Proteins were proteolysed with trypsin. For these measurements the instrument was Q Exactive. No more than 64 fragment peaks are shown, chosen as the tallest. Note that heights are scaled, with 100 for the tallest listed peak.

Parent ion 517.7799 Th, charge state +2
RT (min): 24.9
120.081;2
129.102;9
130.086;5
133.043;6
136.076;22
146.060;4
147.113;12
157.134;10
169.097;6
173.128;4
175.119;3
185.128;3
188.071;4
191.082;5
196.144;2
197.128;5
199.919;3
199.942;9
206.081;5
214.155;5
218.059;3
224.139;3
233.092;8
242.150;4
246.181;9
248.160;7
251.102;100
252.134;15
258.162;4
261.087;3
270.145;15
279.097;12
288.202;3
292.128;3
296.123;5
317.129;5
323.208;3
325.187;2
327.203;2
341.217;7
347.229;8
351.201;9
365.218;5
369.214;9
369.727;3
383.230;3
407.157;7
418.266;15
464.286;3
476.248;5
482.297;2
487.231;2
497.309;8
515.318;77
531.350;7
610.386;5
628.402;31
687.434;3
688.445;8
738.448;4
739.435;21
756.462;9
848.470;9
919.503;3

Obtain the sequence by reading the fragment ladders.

Precursor at m/z 517.7799 and 2+, hence neutral mass 1033.545 Da.

y series, C-terminal residue first, counted from water plus a proton (19.018):
y1 147.113: +128.095 = K
y2 246.181: +99.068 = V
y3 347.229: +101.048 = T
y4 418.266: +71.037 = A
y5 515.318: +97.052 = P
y6 628.402: +113.084 = L/I
y7 756.462: +128.060 = Q
MH+ - last y ion: 278.09 = a mass that would fit D + Y, or F + M, or M + M(+15.99)

b series read N-terminus first; origin at a proton (1.007):
b2 279.097: +278.090 = a mass that would fit D + Y, or F + M, or M + M(+15.99)
b3 407.157: +128.060 = Q

Combined: <gap 278.090>QLPATVK. These steps give only the mass of each gap. Each L may be isoleucine.

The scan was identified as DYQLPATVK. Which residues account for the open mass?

DY accounts for the 278.090 gap (calc. 278.090).
The whole peptide comes to 1033.544 Da, against 1033.545 measured.

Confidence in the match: 99%
Marked peaks: 129.102 -> y_1-18; 130.086 -> y_1-17; 136.076 -> immonium Y; 147.113 -> y_1; 169.097 -> internal-PA; 214.155 -> internal-QL-28; 242.150 -> internal-QL; 246.181 -> y_2; 251.102 -> a_2; 252.134 -> internal-PAT-18; 258.162 -> y_5(2+); 261.087 -> b_2-18; 270.145 -> internal-PAT; 279.097 -> b_2; 292.128 -> internal-YQ; 347.229 -> y_3; 369.214 -> internal-PATV; 369.727 -> y_7-18(2+); 383.230 -> internal-LPAT; 407.157 -> b_3; 418.266 -> y_4; 497.309 -> y_5-18; 515.318 -> y_5; 610.386 -> y_6-18; 628.402 -> y_6; 738.448 -> y_7-18; 739.435 -> y_7-17; 756.462 -> y_7